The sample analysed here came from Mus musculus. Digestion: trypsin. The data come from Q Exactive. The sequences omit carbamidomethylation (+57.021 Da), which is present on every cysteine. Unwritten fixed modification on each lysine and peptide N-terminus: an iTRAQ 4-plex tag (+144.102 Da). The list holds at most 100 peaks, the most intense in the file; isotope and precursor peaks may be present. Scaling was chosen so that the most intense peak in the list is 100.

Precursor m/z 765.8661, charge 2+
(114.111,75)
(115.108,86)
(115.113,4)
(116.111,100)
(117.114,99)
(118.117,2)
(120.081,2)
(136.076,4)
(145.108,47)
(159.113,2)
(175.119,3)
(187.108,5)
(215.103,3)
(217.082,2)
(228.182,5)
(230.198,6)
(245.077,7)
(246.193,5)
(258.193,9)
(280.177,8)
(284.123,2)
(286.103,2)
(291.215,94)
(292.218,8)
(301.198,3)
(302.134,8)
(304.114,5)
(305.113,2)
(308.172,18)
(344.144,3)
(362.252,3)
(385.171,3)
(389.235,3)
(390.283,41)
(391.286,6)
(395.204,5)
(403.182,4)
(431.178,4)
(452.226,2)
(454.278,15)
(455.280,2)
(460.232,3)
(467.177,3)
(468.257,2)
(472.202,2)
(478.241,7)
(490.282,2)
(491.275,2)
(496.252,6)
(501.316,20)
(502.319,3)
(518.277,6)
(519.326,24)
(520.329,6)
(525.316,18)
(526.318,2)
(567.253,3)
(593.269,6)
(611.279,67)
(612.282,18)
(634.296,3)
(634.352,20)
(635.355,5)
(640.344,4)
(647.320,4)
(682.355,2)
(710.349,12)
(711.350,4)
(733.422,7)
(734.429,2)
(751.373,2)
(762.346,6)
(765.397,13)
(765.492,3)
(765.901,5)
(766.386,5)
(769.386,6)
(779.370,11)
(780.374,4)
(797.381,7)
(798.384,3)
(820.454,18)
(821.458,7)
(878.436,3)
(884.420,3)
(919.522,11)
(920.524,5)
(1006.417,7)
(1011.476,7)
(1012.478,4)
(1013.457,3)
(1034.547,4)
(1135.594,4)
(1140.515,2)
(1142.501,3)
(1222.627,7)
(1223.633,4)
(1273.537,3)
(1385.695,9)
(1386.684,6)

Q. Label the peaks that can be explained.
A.
| m/z | ion |
|---|---|
| 291.22 | y1 |
| 454.28 | y2 |
| 525.32 | y3 |
| 640.34 | y4 |
| 769.39 | y5 |
| 884.42 | y6 |
| 1013.46 | y7 |
| 1142.50 | y8 |
| 1273.54 | y9 |
| 258.19 | b1 |
| 389.24 | b2 |
| 518.28 | b3 |
| 647.32 | b4 |
| 762.35 | b5 |
| 1006.42 | b7 |
| 751.37 | y5-H2O |
| 230.20 | a1 |
| 490.28 | a3 |
| 136.08 | Y immonium |
| 145.11 | intact tag |
| 114.11 | reporter |
| 115.11 | reporter |
| 115.11 | reporter |
| 116.11 | reporter |
| 117.11 | reporter |
| 118.12 | reporter isotope |
| 292.22 | y1 isotope |
| 455.28 | y2 isotope |
| 526.32 | y3 isotope |

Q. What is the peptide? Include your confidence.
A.
* LMEEDEDAYK 99%

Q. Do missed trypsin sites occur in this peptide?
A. No, none.

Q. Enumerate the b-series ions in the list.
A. b1, b2, b3, b4, b5 and b7.

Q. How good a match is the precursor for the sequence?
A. The m/z should be 765.8654 in theory, so the error is +0.9 ppm.

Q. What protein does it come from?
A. Large ribosomal subunit protein uL18 (Rpl5, P47962), residues 211 to 220.